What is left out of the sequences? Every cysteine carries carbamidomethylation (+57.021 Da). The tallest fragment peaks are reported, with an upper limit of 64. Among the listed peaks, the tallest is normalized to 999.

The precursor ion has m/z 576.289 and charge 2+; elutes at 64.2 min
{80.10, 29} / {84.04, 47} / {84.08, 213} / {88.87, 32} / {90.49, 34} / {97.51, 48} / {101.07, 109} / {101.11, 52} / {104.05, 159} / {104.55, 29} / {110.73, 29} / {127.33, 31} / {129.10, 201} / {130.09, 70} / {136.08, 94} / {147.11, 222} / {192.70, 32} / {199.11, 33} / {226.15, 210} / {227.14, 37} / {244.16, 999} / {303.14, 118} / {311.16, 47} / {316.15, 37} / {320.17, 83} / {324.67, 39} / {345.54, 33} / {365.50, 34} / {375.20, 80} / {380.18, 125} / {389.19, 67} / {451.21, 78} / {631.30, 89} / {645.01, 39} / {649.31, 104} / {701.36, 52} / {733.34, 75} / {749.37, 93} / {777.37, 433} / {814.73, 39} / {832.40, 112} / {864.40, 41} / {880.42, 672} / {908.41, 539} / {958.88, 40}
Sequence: YRMPTQMPK
Certainty: very high
Chemical formula: C50H82N14O13S2
Monoisotopic mass: 1150.5627 Da
Share of listed intensity explained: 87%
Stretches of unproven order: Y1-R2, P4-T5
Explained peaks:
y2: 244.16
a7: 880.42
b7: 908.41
b6: 777.37
y1: 147.11
immonium K-NH3: 84.08
y2-H2O: 226.15
y1-H2O: 129.10
immonium M: 104.05
b6-H2O 2+: 380.18
b2-NH3: 303.14
y7: 832.40
immonium Q: 101.07
b5: 649.31
immonium Y: 136.08
b5-H2O: 631.30
b2: 320.17
y3: 375.20
b3: 451.21
y1-NH3: 130.09
b6 2+: 389.19
y6: 701.36
immonium K: 101.11
immonium Q-NH3: 84.04
b5-H2O 2+: 316.15
y2-NH3: 227.14
int(PT): 199.11

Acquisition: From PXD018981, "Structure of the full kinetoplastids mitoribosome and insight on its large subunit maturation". The study covers Leishmania tarentolae and Trypanosoma cruzi cruzi. Proteolysis was carried out with trypsin. Instrument: Q Exactive.